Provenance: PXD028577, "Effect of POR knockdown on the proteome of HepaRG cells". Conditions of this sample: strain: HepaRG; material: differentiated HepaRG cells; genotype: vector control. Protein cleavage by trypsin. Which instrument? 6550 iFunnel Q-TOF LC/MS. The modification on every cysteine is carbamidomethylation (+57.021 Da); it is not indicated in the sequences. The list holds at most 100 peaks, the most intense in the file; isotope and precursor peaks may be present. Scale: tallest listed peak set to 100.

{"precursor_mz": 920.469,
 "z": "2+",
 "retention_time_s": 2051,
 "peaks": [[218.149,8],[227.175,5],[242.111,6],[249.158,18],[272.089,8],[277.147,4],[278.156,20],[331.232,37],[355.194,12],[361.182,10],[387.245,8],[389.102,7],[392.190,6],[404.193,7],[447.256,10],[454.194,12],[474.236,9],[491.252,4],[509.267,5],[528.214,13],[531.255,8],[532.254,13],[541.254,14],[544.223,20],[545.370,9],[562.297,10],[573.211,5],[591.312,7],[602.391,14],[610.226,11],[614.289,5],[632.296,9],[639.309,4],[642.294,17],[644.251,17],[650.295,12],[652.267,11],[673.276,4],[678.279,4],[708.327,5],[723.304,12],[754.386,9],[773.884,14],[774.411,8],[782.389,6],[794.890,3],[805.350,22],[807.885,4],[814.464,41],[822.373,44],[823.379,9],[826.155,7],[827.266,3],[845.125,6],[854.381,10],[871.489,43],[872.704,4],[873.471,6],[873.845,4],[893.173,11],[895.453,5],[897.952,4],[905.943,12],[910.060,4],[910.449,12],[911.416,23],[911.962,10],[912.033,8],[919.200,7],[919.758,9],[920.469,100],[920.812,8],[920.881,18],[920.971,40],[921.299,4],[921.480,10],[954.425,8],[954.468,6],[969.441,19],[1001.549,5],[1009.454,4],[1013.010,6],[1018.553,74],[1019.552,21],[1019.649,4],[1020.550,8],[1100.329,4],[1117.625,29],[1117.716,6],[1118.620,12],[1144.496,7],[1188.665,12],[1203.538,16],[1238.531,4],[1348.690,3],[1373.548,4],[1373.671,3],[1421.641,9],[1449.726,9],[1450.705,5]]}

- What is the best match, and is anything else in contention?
  * LYNTCAVFGPDGTLLAK: 0.99

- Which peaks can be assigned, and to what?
  218.149 y2, 227.175 LL internal, 249.158 a2, 331.232 y3, 474.236 b4-H2O, 545.370 y5, 602.391 y6, 652.267 b5, 723.304 b6, 773.884 y15-NH3²⁺, 782.389 y15²⁺, 805.350 b7-NH3, 814.464 y8, 822.373 b7, 823.379 b7 M+1, 871.489 y9, 911.962 parent-NH3²⁺, 920.469 parent²⁺, 920.971 parent²⁺ M+1, 921.480 parent²⁺ M+2, 969.441 b8, 1001.549 y10-NH3, 1009.454 b9-NH3, 1018.553 y10, 1019.552 y10 M+1, 1020.550 y10 M+2, 1117.625 y11, 1118.620 y11 M+1, 1188.665 y12, 1238.531 b11, 1348.690 y13, 1449.726 y14

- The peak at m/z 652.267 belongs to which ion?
  The m/z 652.267 peak is b5, meaning the first 5 residues (LYNTC), charge 1+.